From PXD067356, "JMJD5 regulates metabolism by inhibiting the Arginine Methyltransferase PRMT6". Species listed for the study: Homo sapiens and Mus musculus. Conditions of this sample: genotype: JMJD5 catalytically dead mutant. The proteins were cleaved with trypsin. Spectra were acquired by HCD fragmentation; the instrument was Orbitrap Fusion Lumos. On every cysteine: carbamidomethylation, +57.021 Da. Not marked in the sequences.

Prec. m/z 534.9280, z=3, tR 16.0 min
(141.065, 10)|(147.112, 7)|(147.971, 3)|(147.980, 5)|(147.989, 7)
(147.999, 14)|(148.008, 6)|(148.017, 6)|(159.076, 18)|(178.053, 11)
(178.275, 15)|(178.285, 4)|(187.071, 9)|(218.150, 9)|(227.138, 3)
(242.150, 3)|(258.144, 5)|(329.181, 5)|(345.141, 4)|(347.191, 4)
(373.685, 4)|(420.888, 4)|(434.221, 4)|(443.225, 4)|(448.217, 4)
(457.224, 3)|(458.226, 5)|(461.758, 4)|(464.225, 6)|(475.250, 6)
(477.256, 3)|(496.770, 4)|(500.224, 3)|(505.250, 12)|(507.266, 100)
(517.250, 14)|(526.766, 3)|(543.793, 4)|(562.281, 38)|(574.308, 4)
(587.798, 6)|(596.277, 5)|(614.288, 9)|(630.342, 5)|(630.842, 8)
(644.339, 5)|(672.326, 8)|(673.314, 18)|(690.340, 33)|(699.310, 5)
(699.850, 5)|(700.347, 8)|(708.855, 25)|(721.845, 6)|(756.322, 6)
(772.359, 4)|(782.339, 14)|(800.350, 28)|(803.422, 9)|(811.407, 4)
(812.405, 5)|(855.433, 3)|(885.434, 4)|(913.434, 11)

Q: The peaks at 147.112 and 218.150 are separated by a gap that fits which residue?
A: They sit 71.038 apart, and that matches alanine (A) (residue mass 71.037).

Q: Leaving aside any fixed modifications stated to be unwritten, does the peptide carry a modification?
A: No, none.

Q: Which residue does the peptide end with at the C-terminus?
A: K, lysine.

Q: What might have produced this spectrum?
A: GEPRDSGTLQSQEAK (confidence 0.99)

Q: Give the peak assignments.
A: 147.112 y1; 218.150 y2; 347.191 y3; 475.250 y4; 562.281 y5; 690.340 y6; 803.422 y7; 708.855 y13++; 187.071 b2; 699.310 b7; 800.350 b8; 913.434 b9; 457.224 b9++; 329.181 y3-H2O; 458.226 y4-NH3; 672.326 y6-H2O; 673.314 y6-NH3; 699.850 y13-H2O++; 700.347 y13-NH3++; 782.339 b8-H2O; 448.217 b9-H2O++; 159.076 a2; 772.359 a8; 885.434 a9; 242.150 int. LQ; 345.141 int. SQE; 614.288 int. PRDSGT

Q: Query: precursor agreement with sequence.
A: The mass error is -1.5 ppm, as the calculated m/z is 534.9288.